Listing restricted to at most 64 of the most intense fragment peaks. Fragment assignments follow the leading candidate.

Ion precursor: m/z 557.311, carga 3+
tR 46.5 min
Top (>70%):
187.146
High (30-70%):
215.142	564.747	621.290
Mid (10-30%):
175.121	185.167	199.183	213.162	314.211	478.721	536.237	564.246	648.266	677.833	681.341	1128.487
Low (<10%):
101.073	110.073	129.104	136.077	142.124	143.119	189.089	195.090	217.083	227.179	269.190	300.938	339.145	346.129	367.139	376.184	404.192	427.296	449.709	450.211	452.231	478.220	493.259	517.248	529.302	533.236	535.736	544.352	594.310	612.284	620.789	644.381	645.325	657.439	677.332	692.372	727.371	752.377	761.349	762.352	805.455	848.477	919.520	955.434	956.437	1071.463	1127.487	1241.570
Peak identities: y1+ = 175.121 | y4+ = 493.259 | y5+ = 594.310 | y6+ = 681.341 | y7+ = 752.377 | b6+ = 692.372 | b7+ = 805.455 | imm(Y) = 136.077
Assignment: YLKSEALLASTGFNR
Reliability: 0.90
PTMs: none
Molecular formula: C75H120N20O23
Calculated monoisotopic mass: 1668.8835 Da
Backbone bonds with an ion: 7 of 14
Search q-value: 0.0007
Species: Leuconostoc gelidum
Neutral mass: 1668.911 Da
Order taken from the database: Y1-A6, G12-N14

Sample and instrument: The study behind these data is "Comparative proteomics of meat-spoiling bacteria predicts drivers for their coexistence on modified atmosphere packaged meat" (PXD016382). Experimental condition: material: bacterial cells; medium: meat simulation medium; time: exponential growth phase. The peptides come from proteins digested with trypsin. Acquisition details: instrument Q Exactive HF-X, fragmentation HCD.